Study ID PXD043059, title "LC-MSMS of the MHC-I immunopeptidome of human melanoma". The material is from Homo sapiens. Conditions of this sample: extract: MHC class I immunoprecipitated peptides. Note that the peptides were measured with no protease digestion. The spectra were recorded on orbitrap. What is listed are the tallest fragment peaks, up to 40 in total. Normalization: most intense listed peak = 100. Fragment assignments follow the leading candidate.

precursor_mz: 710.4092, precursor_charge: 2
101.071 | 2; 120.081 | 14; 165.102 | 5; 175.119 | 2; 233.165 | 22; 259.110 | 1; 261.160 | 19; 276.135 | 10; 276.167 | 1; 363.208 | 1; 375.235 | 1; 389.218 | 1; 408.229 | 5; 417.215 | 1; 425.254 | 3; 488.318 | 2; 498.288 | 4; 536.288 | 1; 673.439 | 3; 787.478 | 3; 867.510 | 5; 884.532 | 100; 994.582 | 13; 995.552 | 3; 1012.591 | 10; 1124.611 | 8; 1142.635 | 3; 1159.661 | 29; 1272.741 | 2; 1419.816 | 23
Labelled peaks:
175.119  y1 +R
276.167  y2 +T
375.235  y3 +V
488.318  y4 +I
673.439  y6 +GK
787.478  y7 +N
884.532  y8 +P
1012.591  y9 +Q
1159.661  y10 +F
1272.741  y11 +I
261.160  b2 +FI
408.229  b3 +F
536.288  b4 +Q
867.510  y8-NH3
994.582  y9-H2O
498.288  y9-NH3^2
1142.635  y10-NH3
233.165  a2
1419.816  precursor
276.135  int(FQ)
389.218  int(IFQ)
101.071  imm(Q)
120.081  imm(F)
Ranked matches:
  FIFQPNGKIVTR (almost certain)
Mods: none
Molecular formula: C67H106N18O16
Calculated mass: 1418.8034 Da
Precursor error: +0.3 ppm
Explained intensity: 92%
Bond coverage: 10 of 11
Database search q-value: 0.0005
Source protein: Tripartite motif-containing protein 2 (TRIM2, Q9C040)
Location: 600-611
Organism: Homo sapiens
Order taken from the database: G7-K8